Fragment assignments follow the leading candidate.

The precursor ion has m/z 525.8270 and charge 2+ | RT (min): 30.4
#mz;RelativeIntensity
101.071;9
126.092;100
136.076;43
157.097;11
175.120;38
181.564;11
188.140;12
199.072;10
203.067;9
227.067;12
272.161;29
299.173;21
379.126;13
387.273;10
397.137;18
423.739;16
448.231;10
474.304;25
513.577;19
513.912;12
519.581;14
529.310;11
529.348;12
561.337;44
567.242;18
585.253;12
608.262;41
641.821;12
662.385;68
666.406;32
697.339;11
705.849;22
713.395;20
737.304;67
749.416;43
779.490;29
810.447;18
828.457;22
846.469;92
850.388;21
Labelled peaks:
y_1	175.120
y_4	529.348
y_5	666.406
y_6	779.490
b_2	272.161
immonium Q	101.071
immonium K(ac)-17	126.092
Proposed sequence: TK[Acetyl]IHQLLR
Certainty: fairly confident
Other possibilities: -
Mods: acetylation on K2 | Share of listed intensity explained: 24% | Bonds covered: 4 of 7 | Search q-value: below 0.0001 | Measured neutral mass: 1049.639 Da | Order not fixed by the main ion series: T1-K2, Q5-L7

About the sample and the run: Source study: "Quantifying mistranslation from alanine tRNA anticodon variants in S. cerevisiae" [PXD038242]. The material is from Saccharomyces cerevisiae. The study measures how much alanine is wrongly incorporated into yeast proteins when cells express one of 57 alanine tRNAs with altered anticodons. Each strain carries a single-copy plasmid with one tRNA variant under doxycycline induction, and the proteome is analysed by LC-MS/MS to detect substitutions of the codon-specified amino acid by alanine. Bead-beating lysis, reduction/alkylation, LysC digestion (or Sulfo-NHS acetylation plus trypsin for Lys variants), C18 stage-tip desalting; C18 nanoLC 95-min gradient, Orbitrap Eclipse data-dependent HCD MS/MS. Peptides were produced with trypsin as the protease. Instrument: Orbitrap Eclipse (fragmentation by HCD).